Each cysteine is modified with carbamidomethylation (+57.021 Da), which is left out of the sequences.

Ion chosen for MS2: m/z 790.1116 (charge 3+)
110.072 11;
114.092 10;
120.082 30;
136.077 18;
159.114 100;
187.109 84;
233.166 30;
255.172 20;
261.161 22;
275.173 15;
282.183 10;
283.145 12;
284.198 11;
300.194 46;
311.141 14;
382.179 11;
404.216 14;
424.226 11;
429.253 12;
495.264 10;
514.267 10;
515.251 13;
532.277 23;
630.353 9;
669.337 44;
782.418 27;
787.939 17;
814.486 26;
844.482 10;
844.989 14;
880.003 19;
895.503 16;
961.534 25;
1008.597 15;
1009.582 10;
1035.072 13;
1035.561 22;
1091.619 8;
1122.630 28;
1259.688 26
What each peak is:
- y3, 275.173
- y4, 404.216
- y5, 532.277
- y6, 669.337
- y7, 782.418
- y9, 1008.597
- y10, 1122.630
- y11, 1259.688
- y11^2, 630.353
- y14^2, 787.939
- y15^2, 844.482
- y16^2, 880.003
- y17^2, 961.534
- y18^2, 1035.072
- y19^2, 1091.619
- b2, 187.109
- b3, 300.194
- b8, 895.503
- y5-18, 514.267
- y5-17, 515.251
- b3-18, 282.183
- b4-18, 429.253
- a2, 159.114
- internal LF-28, 233.166
- internal LF, 261.161
- internal FY-28, 283.145
- internal FY, 311.141
- internal FYA, 382.179
- internal LFY, 424.226
- internal LFYA, 495.264
- imm. H, 110.072
- imm. F, 120.082
- imm. Y, 136.077
- y15^2+i, 844.989
Assignment: SVLFYAITTLHNLLLHQEGAK [99%]
PTMs: none
Chemical formula: C110H174N28O30
Theoretical neutral mass: 2367.2951 Da
Share of listed intensity explained: 89%
Protein match: Catenin beta-1 (CTNNB1, P35222)
Protein positions: 250-270

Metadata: The sample analysed here came from Homo sapiens. Fragmentation method: HCD.